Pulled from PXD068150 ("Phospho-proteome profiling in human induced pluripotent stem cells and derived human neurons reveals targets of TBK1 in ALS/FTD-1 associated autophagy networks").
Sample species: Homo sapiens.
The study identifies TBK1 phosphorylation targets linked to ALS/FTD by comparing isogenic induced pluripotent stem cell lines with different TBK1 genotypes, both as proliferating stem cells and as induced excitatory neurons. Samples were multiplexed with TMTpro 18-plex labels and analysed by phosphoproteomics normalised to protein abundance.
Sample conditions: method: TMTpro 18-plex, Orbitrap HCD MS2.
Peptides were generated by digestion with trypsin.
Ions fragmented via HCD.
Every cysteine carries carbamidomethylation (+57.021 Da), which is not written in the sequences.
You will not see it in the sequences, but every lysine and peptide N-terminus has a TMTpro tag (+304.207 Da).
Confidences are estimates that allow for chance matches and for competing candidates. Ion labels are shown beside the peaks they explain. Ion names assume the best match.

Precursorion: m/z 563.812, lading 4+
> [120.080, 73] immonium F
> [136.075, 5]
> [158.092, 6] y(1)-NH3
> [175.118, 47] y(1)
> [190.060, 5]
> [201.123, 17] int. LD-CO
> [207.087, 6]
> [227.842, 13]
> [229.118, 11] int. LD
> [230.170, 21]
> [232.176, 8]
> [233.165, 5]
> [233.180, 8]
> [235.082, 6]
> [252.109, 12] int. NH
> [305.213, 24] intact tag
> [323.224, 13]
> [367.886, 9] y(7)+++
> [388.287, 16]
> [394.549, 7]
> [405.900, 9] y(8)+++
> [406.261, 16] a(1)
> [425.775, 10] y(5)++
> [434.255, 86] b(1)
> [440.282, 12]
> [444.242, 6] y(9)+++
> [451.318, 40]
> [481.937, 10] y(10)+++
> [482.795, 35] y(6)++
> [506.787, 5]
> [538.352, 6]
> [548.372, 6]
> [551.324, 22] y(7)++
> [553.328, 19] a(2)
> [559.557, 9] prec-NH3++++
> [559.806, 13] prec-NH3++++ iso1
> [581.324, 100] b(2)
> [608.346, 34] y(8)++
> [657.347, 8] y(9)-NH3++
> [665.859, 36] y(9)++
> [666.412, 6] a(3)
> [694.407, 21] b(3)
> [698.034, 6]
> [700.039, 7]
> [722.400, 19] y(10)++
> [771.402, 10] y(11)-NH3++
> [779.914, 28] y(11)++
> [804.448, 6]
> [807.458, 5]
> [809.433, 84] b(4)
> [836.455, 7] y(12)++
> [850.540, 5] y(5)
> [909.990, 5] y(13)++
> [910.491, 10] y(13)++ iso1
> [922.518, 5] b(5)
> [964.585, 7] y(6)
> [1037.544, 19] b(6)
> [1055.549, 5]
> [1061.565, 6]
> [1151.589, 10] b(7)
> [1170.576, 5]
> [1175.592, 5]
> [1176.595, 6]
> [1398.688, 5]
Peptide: EFLDLDNHNAATKR
Match probability: 0.99
PTMs: only the fixed ones; Elemental formula: C86[13C]14H160N24[15N]4O30; Calculated mass: 2251.2206 Da; Backbone bonds with an ion: 10 of 13; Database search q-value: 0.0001; Source protein: Chromatin remodeling regulator CECR2 (CECR2, Q9BXF3); Position in protein: 1315-1328; Organism: Homo sapiens; Residues the ladder does not order: A10-K13